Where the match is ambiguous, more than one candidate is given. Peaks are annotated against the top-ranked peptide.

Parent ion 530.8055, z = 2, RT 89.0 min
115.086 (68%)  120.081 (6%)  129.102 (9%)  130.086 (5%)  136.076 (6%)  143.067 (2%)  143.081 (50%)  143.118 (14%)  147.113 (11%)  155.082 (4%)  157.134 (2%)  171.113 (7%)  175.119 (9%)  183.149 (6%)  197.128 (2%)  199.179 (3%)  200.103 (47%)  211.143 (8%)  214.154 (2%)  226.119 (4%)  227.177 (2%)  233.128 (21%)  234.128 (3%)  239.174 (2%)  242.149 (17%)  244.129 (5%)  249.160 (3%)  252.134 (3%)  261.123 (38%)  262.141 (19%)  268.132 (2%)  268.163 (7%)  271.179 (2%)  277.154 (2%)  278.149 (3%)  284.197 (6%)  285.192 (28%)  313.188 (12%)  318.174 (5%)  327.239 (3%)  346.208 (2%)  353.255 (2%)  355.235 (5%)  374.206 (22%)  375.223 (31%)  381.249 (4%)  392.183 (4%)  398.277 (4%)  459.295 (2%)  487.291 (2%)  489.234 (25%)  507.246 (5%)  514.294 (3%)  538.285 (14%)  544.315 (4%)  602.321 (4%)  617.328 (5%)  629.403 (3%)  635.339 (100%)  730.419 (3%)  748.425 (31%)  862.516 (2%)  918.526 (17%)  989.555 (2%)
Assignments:
147.113  y1 +K
262.141  y2 +D
375.223  y3 +L
538.285  y4 +Y
635.339  y5 +P
318.174  y5^2+
748.425  y6 +L
918.526  y8 +GL
989.555  y9 +A
143.081  b2 +AA
200.103  b3 +G
313.188  b4 +L
129.102  y1-H2O
130.086  y1-NH3
244.129  y2-H2O
617.328  y5-H2O
730.419  y6-H2O
115.086  a2
285.192  a4
143.118  int(GL-CO)
171.113  int(GL)
183.149  int(LP-CO)
199.179  int(LL-CO)
211.143  int(LP)
227.177  int(LL)
233.128  int(PY-CO)
242.149  int(AGL)
249.160  int(YL-CO)
261.123  int(PY)
277.154  int(YL)
284.197  int(GLL)
355.235  int(AGLL)
374.206  int(LPY)
381.249  int(GLLP)
392.183  int(YLD)
487.291  int(LLPY)
489.234  int(PYLD)
136.076  Y immonium
234.128  int(PY-CO) M+1
Best candidate: AAGLLPYLDK [0.99]
PTMs: none
Monoisotopic mass: 1059.5964 Da
Precursor error: +0.0 ppm
Backbone bonds with an ion: 9 of 9
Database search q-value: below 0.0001
Order not fixed by the main ion series: none

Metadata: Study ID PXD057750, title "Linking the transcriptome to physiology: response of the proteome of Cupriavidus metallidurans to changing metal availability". The sample originates from Cupriavidus metallidurans CH34. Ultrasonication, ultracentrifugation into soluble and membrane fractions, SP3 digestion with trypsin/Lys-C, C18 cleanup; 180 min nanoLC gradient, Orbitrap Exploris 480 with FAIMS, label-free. Conditions of this sample: medium: Tris-buffered mineral salt medium with sodium gluconate. For digestion, trypsin was used. Spectra were recorded on Orbitrap Exploris 480 using HCD fragmentation.